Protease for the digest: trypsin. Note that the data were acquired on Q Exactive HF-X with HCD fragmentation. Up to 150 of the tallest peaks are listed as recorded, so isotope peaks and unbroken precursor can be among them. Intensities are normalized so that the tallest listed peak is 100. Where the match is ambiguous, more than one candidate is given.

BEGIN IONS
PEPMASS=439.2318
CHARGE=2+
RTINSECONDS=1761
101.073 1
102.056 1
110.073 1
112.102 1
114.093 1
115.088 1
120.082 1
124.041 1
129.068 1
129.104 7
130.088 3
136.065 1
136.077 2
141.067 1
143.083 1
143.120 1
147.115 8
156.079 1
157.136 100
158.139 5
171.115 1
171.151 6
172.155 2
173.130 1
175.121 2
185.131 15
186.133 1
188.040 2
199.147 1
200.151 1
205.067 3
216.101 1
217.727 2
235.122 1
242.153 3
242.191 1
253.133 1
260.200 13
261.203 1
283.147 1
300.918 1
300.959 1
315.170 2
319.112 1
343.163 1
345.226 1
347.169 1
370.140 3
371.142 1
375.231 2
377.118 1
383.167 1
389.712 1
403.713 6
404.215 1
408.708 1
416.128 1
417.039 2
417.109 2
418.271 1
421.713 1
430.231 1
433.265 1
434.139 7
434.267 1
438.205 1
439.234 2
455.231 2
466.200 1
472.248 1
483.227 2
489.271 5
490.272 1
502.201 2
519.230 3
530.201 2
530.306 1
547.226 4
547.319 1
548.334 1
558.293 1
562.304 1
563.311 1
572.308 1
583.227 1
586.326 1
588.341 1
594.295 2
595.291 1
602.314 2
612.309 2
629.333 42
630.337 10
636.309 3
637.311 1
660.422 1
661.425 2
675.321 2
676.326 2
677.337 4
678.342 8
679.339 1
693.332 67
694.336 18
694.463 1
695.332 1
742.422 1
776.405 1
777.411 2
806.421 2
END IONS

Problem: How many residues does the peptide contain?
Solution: The peptide is 8 residues long.

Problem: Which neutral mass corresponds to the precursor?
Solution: Take the m/z, subtract 1.00728, multiply what remains by 2, and you get 876.449 Da.

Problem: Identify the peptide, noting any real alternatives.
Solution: AIGM(ox)NDLK (secure, 99%)

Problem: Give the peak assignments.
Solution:
mz,ion
147.115,y1
260.200,y2
375.231,y3
489.271,y4
636.309,y5
693.332,y6
347.169,y6++
806.421,y7
403.713,y7++
185.131,b2
242.153,b3
129.104,y1-H2O
130.088,y1-NH3
242.191,y2-H2O
472.248,y4-NH3
572.308,y5-CH4SO
629.333,y6-CH4SO
675.321,y6-H2O
315.170,y6-CH4SO++
742.422,y7-CH4SO
157.136,a2
439.234,precursor++
143.120,IG-CO internal
171.115,IG internal
205.067,GM(ox) internal
319.112,GM(ox)N internal
343.163,NDL internal
377.118,M(ox)ND internal
434.139,GM(ox)ND internal
158.139,a2 M+1
186.133,b2 M+1
261.203,y2 M+1
404.215,y7++ M+1
490.272,y4 M+1
630.337,y6-CH4SO M+1
637.311,y5 M+1
694.336,y6 M+1

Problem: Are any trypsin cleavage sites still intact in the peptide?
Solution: No missed cleavages.

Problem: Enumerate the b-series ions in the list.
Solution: b2 and b3.

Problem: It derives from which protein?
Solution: Elongation factor P (efp, A0AB35G1P6, Leuconostoc gelidum), residues 2 to 9 (other genes whose proteins hold it: 1).